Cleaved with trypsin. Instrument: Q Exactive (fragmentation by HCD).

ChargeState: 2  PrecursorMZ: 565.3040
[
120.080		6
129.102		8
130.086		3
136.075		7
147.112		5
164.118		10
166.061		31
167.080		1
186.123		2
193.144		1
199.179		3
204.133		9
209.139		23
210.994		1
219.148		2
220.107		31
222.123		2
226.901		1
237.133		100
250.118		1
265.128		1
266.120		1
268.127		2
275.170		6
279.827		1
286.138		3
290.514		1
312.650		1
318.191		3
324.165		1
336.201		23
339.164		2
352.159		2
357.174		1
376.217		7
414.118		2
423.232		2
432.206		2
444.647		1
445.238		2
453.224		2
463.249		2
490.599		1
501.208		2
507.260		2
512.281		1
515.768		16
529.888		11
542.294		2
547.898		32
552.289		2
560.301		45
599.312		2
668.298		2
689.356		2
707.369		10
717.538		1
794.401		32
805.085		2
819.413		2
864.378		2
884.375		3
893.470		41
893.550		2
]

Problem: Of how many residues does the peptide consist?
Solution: The peptide has 11 residues.

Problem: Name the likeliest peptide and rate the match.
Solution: VHVSFPSTAGK
Match confidence: confident, 99%

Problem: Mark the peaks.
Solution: 237.133 (b2) | 560.301 (y6) | 893.470 (y9) | 794.401 (y8) | 209.139 (a2) | 336.201 (b3) | 515.768 (y10++) | 707.369 (y7) | 204.133 (y2) | 129.102 (y1-H2O) | 376.217 (y4) | 275.170 (y3) | 120.080 (immonium F) | 147.112 (y1) | 286.138 (int. PST) | 318.191 (b3-H2O) | 130.086 (y1-NH3) | 463.249 (y5) | 423.232 (b4) | 552.289 (b5-H2O) | 445.238 (y5-H2O) | 268.127 (int. PST-H2O) | 186.123 (y2-H2O) | 542.294 (y6-H2O) | 689.356 (y7-H2O) | 324.165 (int. HVS) | 357.174 (int. PSTA)

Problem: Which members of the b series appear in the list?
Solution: b2, b3 and b4.

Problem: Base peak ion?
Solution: Ion b2 is the peak at m/z 237.133: the first 2 residues (VH), charge 1+.

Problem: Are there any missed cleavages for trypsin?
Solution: None.